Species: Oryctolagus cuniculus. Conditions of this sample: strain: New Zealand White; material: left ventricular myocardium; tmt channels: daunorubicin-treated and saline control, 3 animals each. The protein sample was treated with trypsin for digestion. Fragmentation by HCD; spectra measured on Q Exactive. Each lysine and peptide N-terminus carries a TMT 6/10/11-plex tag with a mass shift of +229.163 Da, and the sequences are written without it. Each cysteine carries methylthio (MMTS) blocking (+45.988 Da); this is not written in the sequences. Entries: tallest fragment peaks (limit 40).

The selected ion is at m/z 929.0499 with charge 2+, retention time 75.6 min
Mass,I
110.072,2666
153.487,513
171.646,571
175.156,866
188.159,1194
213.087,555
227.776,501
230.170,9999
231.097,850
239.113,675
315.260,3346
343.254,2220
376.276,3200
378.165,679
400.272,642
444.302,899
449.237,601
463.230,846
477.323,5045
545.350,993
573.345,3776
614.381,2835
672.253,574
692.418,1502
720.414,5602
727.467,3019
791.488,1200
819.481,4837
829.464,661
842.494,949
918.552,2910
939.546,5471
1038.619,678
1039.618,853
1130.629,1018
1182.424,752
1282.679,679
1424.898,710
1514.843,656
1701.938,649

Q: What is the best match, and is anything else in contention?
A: ITEFVVPDLHTK, very strong, 99%

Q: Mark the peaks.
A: 376.276 [y1] | 477.323 [y2] | 614.381 [y3] | 727.467 [y4] | 842.494 [y5] | 939.546 [y6] | 1038.619 [y7] | 1514.843 [y11] | 343.254 [b1] | 444.302 [b2] | 573.345 [b3] | 720.414 [b4] | 819.481 [b5] | 918.552 [b6] | 1130.629 [b8] | 315.260 [a1] | 545.350 [a3] | 692.418 [a4] | 791.488 [a5] | 213.087 [int. PD] | 231.097 [int. TE] | 239.113 [int. HT] | 378.165 [int. TEF] | 463.230 [int. PDLH] | 110.072 [imm. H] | 230.170 [intact tag] | 1039.618 [y7 13C]

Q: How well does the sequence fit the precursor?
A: With a calculated m/z of 929.0479, the error comes to +2.1 ppm.

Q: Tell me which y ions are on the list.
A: y1, y2, y3, y4, y5, y6, y7 and y11.